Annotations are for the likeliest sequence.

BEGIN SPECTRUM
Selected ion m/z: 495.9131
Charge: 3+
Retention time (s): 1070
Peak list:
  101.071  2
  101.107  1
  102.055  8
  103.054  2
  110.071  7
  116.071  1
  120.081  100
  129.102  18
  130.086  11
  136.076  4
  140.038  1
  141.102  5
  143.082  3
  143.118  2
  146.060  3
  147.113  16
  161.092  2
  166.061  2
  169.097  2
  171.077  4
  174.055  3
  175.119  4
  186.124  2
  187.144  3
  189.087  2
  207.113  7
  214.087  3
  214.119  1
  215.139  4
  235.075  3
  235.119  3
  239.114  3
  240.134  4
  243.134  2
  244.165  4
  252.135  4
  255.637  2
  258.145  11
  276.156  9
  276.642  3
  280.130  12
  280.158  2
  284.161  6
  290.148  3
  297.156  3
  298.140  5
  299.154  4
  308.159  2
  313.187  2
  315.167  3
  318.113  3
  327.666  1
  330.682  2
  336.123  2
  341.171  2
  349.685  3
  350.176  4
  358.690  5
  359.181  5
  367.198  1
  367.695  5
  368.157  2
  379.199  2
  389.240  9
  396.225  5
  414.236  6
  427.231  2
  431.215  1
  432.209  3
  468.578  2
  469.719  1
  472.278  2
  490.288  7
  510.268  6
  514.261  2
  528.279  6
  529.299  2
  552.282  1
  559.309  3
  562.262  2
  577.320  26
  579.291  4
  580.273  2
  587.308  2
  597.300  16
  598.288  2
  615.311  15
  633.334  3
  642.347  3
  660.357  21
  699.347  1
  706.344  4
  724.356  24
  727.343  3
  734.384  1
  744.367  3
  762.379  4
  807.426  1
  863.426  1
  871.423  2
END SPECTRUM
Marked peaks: 101.11 immonium K | 102.06 immonium E | 120.08 immonium F | 129.10 y1-18 | 130.09 y1-17 | 147.11 y1 | 161.09 ST-28 internal | 171.08 ST-18 internal | 186.12 VN-28 internal | 187.14 TL-28 internal | 189.09 ST internal | 214.12 VN internal | 215.14 TL internal | 235.08 M[+15.9949]S internal | 243.13 LE internal | 255.64 b4-18^2 | 258.15 y2-18 | 276.16 y2 | 280.16 y5-18^2 | 297.16 b2-18 | 298.14 b2-17 | 299.15 b5-18^2 | 308.16 b5^2 | 315.17 b2 | 318.11 M[+15.9949]ST-18 internal | 336.12 M[+15.9949]ST internal | 389.24 y3 | 396.23 b3-18 | 414.24 b3 | 431.22 STLE internal | 472.28 y4-18 | 490.29 y4 | 510.27 b4-18 | 528.28 b4 | 559.31 y5-18 | 577.32 y5 | 597.30 b5-18 | 598.29 b5-17 | 615.31 b5 | 660.36 y6-64 | 706.34 y6-18 | 724.36 y6 | 734.38 a6 | 744.37 b6-18 | 762.38 b6 | 807.43 y7-64 | 871.42 y7
Candidate: [+57.0215]-EKVNSFM[+15.9949]STLEK (55%); or EK[+57.0215]VNSFM[+15.9949]STLEK (15%); or E[+57.0215]KVNSFM[+15.9949]STLEK (5%)
These differ only in where the modification sits.
Precursor neutral mass: 1484.717 Da

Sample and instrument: Source species: Mus musculus. Proteins from plasma digested with trypsin, peptides fractionated offline (Dionex Ultimate 3000), separated by Easy-nLC 1200 and measured on Orbitrap Exploris 480 or Q Exactive HF; DDA library runs, DIA for samples. Conditions of this sample: material: blood plasma. Digestion enzyme: trypsin. Precursor fragmentation: HCD.